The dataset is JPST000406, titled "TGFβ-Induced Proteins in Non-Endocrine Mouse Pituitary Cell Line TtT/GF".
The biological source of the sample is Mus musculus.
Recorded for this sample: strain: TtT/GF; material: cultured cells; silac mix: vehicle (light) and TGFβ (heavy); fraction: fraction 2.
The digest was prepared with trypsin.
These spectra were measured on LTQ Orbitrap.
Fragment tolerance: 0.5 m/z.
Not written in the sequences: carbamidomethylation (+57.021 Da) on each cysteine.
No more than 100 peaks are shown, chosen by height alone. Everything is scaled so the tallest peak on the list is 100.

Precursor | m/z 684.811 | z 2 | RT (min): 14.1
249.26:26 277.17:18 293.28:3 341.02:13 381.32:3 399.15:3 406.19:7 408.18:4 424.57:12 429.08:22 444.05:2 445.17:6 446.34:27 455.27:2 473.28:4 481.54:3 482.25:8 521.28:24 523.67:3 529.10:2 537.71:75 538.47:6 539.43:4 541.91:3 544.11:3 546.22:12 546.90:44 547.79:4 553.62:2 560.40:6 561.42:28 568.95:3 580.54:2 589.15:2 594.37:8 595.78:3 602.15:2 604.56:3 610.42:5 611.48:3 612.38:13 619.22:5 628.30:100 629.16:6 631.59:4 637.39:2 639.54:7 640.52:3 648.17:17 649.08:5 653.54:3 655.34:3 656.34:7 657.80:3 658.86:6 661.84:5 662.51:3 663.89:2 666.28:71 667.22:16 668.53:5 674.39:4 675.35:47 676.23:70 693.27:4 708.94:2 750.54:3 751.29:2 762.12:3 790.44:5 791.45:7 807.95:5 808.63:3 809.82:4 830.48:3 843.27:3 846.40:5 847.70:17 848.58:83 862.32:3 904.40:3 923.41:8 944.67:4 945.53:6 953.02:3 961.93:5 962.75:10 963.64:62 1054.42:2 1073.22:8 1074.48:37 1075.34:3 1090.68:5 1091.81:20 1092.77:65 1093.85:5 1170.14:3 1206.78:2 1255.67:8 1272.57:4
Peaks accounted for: 446.34 is y3 +MK[Label:13C(6)]R[Label:13C(6)]; 561.42 is y4 +D; 791.45 is y6 +DD; 848.58 is y7 +G; 963.64 is y8 +D; 482.25 is y8++; 1092.77 is y9 +E; 546.90 is y9++; 1255.67 is y10 +Y; 628.30 is y10++; 277.17 is b2 +IY; 406.19 is b3 +E; 521.28 is b4 +D; 693.27 is b6 +GD; 923.41 is b8 +DD; 1054.42 is b9 +M; 830.48 is y7-H2O; 945.53 is y8-H2O; 560.40 is b5-H2O; 790.44 is b7-H2O; 249.26 is a2; 1093.85 is y9 isotope
Best hit: IYEDGDDDMK[Label:13C(6)]R[Label:13C(6)]
Probability correct: 99%
PTMs: a heavy SILAC label on K10 and a heavy SILAC label on R11; Elemental formula: C43[13C]12H85N15O23S; Matched intensity: 44%; Bond coverage: 9 of 10; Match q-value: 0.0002; Source protein: Calcyclin-binding protein (Cacybp, Q9CXW3); Position in protein: 199-209; Taxon: Mus musculus; Observed mass: 1367.607 Da